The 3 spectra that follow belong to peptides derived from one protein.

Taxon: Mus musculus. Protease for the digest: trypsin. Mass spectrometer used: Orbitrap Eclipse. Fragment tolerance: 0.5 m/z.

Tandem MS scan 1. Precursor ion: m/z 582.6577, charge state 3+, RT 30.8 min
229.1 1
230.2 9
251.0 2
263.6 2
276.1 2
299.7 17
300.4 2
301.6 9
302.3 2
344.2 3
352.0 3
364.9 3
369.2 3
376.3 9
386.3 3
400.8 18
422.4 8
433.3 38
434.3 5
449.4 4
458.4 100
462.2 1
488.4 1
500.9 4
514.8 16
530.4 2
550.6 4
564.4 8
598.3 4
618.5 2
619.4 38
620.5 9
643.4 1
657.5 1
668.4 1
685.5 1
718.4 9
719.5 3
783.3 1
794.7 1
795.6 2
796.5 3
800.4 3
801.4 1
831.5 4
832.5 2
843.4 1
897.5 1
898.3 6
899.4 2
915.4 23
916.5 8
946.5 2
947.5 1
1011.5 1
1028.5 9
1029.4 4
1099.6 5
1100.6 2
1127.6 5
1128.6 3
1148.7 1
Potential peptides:
- [TMT6plex]-RPDSDDIVWGK[TMT6plex] [99%]
Fragment assignments: {"458.4": "b6++", "433.3": "y2+", "619.4": "y3+", "915.4": "b6+", "400.8": "b5++", "299.7": "b3++", "514.8": "b7++", "718.4": "y4+", "620.5": "y3+ 13C", "1028.5": "b7+", "376.3": "y1+", "916.5": "b6+ 13C", "564.4": "b8++", "434.3": "y2+ 13C", "1127.6": "b8+", "598.3": "b3+", "831.5": "y5+", "1029.4": "b7+ 13C", "449.4": "b6-H2O++", "386.3": "b1+", "719.5": "y4+ 13C", "1128.6": "b8+ 13C", "800.4": "b5+", "946.5": "y6+", "832.5": "y5+ 13C", "801.4": "b5+ 13C", "947.5": "y6+ 13C"}

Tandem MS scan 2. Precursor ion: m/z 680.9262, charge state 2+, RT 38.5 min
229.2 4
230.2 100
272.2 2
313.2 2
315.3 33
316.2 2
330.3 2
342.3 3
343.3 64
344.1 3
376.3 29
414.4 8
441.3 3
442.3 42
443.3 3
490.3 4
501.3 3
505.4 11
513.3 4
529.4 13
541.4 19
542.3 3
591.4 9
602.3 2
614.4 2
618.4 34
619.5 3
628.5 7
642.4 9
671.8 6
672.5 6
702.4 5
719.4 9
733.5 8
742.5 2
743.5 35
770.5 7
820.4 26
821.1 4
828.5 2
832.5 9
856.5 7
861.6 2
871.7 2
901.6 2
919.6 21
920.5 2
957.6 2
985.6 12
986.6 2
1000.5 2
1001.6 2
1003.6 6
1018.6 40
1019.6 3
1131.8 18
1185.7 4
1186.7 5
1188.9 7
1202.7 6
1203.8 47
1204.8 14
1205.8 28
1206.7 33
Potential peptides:
- [TMT6plex]-LVVSDLEK[TMT6plex] [99%]
Fragment assignments: {"343.3": "b1+", "442.3": "b2+", "1018.6": "y7+", "743.5": "b5+", "618.4": "y3+", "315.3": "a1+", "376.3": "y1+", "820.4": "y5+", "919.6": "y6+", "541.4": "b3+", "985.6": "b7+", "505.4": "y2+", "733.5": "y4+", "414.4": "a2+", "628.5": "b4+", "856.5": "b6+", "513.3": "a3+", "1019.6": "y7+ 13C", "443.3": "b2+ 13C", "542.3": "b3+ 13C", "619.5": "y3+ 13C", "1000.5": "y7-H2O+", "920.5": "y6+ 13C", "986.6": "b7+ 13C"}

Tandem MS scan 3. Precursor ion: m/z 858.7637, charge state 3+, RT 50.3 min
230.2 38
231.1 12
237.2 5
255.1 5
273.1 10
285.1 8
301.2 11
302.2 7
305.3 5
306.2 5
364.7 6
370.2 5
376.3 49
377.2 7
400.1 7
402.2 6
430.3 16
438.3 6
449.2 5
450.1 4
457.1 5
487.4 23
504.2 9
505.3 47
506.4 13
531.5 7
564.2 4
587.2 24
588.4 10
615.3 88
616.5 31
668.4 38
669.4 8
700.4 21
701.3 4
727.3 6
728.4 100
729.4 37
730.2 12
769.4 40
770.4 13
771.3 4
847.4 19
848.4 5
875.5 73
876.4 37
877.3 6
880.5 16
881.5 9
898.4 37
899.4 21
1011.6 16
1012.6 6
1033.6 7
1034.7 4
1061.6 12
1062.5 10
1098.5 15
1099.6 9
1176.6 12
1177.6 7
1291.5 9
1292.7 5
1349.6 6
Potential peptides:
- [TMT6plex]-AEGQLFWDDGQSIETYEK[TMT6plex] [99%]
Fragment assignments: {"728.4": "b5+", "615.3": "b4+", "875.5": "b6+", "376.3": "y1+", "505.3": "y2+", "769.4": "y4+", "668.4": "y3+", "876.4": "b6+ 13C", "898.4": "y5+", "729.4": "b5+ 13C", "616.5": "b4+ 13C", "899.4": "y5+ 13C", "847.4": "a6+", "880.5": "y5-H2O+", "1011.6": "y6+", "430.3": "b2+", "1098.5": "y7+", "770.4": "y4+ 13C", "506.4": "y2+ 13C", "1176.6": "b8+", "1061.6": "b7+", "301.2": "b1+", "1062.5": "b7+ 13C", "273.1": "a1+", "1291.5": "b9+", "1099.6": "y7+ 13C", "881.5": "y5-H2O+ 13C", "669.4": "y3+ 13C", "1177.6": "b8+ 13C", "1033.6": "a7+", "377.2": "y1+ 13C", "402.2": "a2+", "438.3": "b6++", "1012.6": "y6+ 13C", "364.7": "b5++", "1292.7": "b9+ 13C"}

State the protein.
Sucrase-isomaltase, intestinal (Mgam2-ps, A0A571BDS5).